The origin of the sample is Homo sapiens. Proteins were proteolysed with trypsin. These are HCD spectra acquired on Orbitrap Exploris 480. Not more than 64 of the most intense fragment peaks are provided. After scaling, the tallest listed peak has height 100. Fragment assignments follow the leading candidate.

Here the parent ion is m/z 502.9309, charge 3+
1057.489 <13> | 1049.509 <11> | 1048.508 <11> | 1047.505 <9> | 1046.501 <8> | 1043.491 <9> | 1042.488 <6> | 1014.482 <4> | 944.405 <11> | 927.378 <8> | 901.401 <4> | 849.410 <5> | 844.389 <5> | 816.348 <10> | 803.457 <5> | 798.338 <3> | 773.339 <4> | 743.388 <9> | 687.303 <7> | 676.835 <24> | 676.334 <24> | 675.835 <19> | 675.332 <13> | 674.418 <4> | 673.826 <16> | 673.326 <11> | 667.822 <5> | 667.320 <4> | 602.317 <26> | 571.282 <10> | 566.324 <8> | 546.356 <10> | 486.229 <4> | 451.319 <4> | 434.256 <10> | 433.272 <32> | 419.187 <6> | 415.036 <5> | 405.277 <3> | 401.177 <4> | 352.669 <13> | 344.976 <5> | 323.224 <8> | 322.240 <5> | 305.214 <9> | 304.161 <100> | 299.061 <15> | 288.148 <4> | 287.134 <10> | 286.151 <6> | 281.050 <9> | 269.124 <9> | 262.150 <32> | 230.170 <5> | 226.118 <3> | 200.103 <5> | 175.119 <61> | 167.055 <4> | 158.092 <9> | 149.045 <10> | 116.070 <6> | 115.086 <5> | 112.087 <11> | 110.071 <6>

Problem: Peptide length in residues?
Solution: It contains 9 residues.

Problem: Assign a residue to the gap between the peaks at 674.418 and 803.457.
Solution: The spacing of 129.039 matches glutamate (E), whose residue mass is 129.043.

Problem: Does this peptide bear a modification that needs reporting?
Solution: Yes, it carries a TMTpro tag on the N-terminus.

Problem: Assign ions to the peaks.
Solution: 175.119 -> y1 +R; 304.161 -> y2 +E; 419.187 -> y3 +D; 288.148 -> y4(2+) +R; 352.669 -> y5(2+) +E; 433.272 -> b1 +[TMTpro]-Q; 546.356 -> b2 +I; 674.418 -> b3 +Q; 803.457 -> b4 +E; 602.317 -> b7(2+) +ERD; 158.092 -> y1-NH3; 286.151 -> y2-H2O; 287.134 -> y2-NH3; 401.177 -> y3-H2O; 687.303 -> y5-NH3; 816.348 -> y6-NH3; 944.405 -> y7-NH3; 1057.489 -> y8-NH3; 405.277 -> a1; 112.087 -> imm R-NH3; 305.214 -> intact tag

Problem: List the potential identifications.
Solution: [TMTpro]-QIQEERDER
Reliability: firm

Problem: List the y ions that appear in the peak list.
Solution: y1, y2, y3, y4 and y5.

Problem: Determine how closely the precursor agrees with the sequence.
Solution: Computed m/z 502.9326, giving -3.3 ppm error.